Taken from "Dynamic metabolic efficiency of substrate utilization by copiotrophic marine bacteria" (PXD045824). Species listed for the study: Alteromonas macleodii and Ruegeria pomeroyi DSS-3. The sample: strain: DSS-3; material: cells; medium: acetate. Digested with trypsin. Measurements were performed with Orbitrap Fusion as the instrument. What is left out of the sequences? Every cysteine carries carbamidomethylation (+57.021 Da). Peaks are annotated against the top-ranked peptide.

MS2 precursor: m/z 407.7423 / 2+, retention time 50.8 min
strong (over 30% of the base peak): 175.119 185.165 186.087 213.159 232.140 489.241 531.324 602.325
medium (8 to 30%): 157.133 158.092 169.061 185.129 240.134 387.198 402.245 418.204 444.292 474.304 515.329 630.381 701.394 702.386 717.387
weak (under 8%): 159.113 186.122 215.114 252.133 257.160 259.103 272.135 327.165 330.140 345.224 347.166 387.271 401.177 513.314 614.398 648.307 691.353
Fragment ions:
int(LA-CO)	157.13
y1-NH3+	158.09
y1+	175.12
int(LA)	185.13
a2+	185.17
b2+	213.16
y2-NH3+	215.11
y2+	232.14
y3-NH3+	330.14
y3+	347.17
y4-NH3+	401.18
y4+	418.20
y5+	489.24
y6+	602.33
y7+	701.39
Proposed sequence: LVLAADGR
Reliability: 0.99
Elemental formula: C35H63N11O11
Backbone bonds with an ion: 7 of 7
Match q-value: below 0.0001
Species: Ruegeria pomeroyi
Precursor neutral mass: 813.470 Da
Order not shown by the fragments: none